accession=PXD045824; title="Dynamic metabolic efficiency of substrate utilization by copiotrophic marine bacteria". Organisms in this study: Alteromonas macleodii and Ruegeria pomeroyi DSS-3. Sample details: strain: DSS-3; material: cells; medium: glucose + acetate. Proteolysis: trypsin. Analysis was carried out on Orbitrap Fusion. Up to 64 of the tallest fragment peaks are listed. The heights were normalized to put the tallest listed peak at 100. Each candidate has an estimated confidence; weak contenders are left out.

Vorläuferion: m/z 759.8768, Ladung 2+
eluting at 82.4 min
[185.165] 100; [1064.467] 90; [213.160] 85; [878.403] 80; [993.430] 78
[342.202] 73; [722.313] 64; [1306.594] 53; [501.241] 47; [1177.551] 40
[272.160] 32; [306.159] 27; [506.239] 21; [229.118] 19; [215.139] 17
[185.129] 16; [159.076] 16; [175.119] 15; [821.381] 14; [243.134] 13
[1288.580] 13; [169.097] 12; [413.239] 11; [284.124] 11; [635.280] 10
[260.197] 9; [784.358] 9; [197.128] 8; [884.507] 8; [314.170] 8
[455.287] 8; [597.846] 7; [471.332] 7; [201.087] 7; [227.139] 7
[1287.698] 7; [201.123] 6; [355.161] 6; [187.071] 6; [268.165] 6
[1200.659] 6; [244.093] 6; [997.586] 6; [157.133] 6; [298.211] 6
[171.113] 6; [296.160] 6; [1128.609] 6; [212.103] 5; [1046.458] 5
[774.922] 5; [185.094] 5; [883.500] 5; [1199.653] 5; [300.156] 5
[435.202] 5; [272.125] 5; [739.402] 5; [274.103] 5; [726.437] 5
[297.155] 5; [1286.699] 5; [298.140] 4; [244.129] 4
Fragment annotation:
mz,ion
157.133,internal-LA-CO
159.076,internal-AD-CO
175.119,y1
185.129,internal-LA
185.165,a2
187.071,internal-AD
201.087,internal-EA
201.123,internal-VE-CO
213.160,b2
215.139,internal-EL-CO
229.118,internal-VE
243.134,internal-EL
244.093,internal-ADG
244.129,internal-GVS
272.125,internal-DGV
296.160,internal-ELA-H2O
300.156,internal-LAD
306.159,y2
314.170,internal-ELA
342.202,b3
413.239,internal-VELA
435.202,y3
455.287,b4
506.239,y4
635.280,y5
722.313,y6
821.381,y7
878.403,y8
993.430,y9
1046.458,y10-H2O
1064.467,y10
1177.551,y11
1288.580,y12-H2O
1306.594,y12
Best hit: IVELADGVSEAEMR (confident, 99%)
PTMs: none
Chemical formula: C63H107N17O24S
Monoisotopic mass: 1517.7396 Da
Mass error: -0.3 ppm
Backbone bonds with an ion: 12 of 13
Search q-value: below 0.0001
Protein's organism: Ruegeria pomeroyi
Neutral mass: 1517.739 Da
Residues whose order the peaks leave open: I1-V2